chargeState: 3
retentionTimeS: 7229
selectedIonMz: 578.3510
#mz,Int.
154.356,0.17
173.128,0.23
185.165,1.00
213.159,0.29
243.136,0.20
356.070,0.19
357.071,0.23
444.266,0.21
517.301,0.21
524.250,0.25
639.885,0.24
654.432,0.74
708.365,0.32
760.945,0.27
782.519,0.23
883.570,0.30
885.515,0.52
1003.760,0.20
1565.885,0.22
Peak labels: [(185.17, "a2"), (213.16, "b2"), (639.89, "y11++"), (654.43, "y6"), (760.95, "y13++"), (782.52, "y7"), (883.57, "y8")]
Top hit: LVLEFTFTKPVLAVR
Confidence: 90%
Formula: C84H137N19O20
Calculated mass: 1732.0287 Da
Bond coverage: 5 of 14
Protein's organism: Mus musculus
Order taken from the database: L1-V2, L3-E4, F5-F7, P10-R15

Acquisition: The biological material was derived from Mus musculus. Enzyme used for proteolysis: trypsin. Run on Orbitrap Exploris 480, fragmented with HCD.